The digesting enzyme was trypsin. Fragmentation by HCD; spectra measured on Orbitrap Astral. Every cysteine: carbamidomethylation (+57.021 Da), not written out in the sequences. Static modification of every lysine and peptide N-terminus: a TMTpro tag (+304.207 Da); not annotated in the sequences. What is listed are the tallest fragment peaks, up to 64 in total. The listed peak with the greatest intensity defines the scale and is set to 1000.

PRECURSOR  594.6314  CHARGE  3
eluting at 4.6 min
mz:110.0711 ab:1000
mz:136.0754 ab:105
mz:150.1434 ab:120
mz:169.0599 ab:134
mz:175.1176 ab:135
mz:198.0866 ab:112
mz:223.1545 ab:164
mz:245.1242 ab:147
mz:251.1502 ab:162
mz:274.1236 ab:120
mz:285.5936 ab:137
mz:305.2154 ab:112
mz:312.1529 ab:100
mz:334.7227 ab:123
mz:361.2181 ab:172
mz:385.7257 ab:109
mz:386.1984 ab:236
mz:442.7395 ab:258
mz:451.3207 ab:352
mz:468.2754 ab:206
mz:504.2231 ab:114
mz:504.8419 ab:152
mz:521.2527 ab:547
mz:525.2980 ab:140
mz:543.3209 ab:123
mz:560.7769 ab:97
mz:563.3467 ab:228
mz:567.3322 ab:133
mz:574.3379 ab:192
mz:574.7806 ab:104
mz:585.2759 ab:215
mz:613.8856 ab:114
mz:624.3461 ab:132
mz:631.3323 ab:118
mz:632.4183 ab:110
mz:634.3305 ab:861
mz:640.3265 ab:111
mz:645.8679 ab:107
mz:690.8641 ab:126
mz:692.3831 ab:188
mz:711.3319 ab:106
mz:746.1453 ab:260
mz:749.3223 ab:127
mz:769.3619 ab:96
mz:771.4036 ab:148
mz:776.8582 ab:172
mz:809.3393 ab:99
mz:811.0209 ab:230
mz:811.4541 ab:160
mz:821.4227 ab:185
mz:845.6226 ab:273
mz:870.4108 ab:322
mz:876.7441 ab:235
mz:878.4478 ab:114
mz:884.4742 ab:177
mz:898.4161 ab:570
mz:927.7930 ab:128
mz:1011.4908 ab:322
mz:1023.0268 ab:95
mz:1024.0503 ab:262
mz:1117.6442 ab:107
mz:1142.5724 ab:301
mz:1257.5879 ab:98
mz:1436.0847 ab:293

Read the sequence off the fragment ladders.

A neutral mass of 1780.872 Da follows from the precursor at m/z 594.6314 with charge 3+.

We read the y series from the C-terminus, starting from water plus a proton (19.018):
y1 175.1176: +156.0998 = R
y3 361.2181: +186.1005 = a gap, perhaps S + V
y4 521.2527: +160.0346 = C(+57.02)
y5 634.3305: +113.0778 = L/I
y6 771.4036: +137.0731 = H
y7 884.4742: +113.0706 = L/I
y9 1142.5724: +258.0982 = a mass that would fit E + E
y10 1257.5879: +115.0155 = D
From the last y ion up to MH+: 524.29 = a gap, perhaps G + Y, after taking off the terminal +304.21

b series read N-terminus first; origin at a proton (1.007):
b1 468.2754: +467.2681 = Y with the terminal +304.21
b2 525.2980: +57.0226 = G
b3 640.3265: +115.0285 = D
b4 769.3619: +129.0354 = E
b5 898.4161: +129.0542 = E
b6 1011.4908: +113.0747 = L/I

Result: YGDEELHLC<gap 186.1005>R, incomplete where a mass is shown. Each L may be isoleucine.

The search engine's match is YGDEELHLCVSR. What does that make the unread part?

186.1005 Da is VS, whose residues add up to 186.100.
Whole peptide: calculated 1780.874 Da, measured 1780.872.

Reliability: 0.99
Matched peaks: 110.0711 [imm H], 136.0754 [imm Y], 175.1176 [y1], 223.1545 [int LH-CO], 245.1242 [y2-NH3], 251.1502 [int LH], 274.1236 [int LC], 305.2154 [whole tag], 361.2181 [y3], 386.1984 [y6²⁺], 442.7395 [y7²⁺], 468.2754 [b1], 504.2231 [y4-NH3], 521.2527 [y4], 525.2980 [b2], 574.7806 [b7²⁺], 631.3323 [b8²⁺], 634.3305 [y5], 640.3265 [b3], 711.3319 [b9²⁺], 769.3619 [b4], 771.4036 [y6], 870.4108 [a5], 884.4742 [y7], 898.4161 [b5], 1011.4908 [b6], 1142.5724 [y9], 1257.5879 [y10]